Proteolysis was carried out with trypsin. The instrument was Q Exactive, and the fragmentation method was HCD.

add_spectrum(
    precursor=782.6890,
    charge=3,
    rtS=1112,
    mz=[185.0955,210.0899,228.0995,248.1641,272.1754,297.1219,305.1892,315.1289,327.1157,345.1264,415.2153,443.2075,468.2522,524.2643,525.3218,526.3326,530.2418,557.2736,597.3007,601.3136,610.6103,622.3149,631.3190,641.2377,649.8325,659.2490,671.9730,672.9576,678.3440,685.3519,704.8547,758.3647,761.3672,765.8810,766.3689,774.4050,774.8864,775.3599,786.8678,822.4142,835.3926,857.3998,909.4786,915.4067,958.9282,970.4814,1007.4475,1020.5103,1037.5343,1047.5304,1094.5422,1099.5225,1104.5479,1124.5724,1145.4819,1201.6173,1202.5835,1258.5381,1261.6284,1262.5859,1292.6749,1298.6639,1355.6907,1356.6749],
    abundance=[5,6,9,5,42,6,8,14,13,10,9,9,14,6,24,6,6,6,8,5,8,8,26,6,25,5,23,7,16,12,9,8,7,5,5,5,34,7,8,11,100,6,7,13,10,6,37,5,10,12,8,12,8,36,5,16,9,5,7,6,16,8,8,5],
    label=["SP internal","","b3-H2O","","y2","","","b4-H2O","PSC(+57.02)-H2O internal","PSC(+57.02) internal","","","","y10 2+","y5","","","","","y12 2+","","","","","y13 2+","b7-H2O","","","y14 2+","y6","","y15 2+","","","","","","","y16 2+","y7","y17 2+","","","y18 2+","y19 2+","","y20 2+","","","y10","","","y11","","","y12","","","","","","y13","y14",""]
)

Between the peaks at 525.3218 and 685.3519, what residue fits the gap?
gap=160.0301; residue=cysteine (C) with carbamidomethylation; residue mass=160.0306

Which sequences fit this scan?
{"ASSSPSC(+57.02)PGC(+57.02)GPPGPGAHC(+57.02)PGVPR": "firm"}

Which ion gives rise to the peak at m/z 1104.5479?
What appears at m/z 1104.5479 is y11, namely the last 11 residues (GPGAHCPGVPR), charge 1+.

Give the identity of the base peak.
The peak at m/z 835.3926 is the ion y17 2+, which here means the last 17 residues (PGCGPPGPGAHCPGVPR), charge 2+.

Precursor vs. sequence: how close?
Computed m/z 782.6773, giving +15.0 ppm error.

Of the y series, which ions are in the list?
y2, y5, y6, y7, y10, y11, y12, y13, y14, y15, y16, y17, y18, y19 and y20.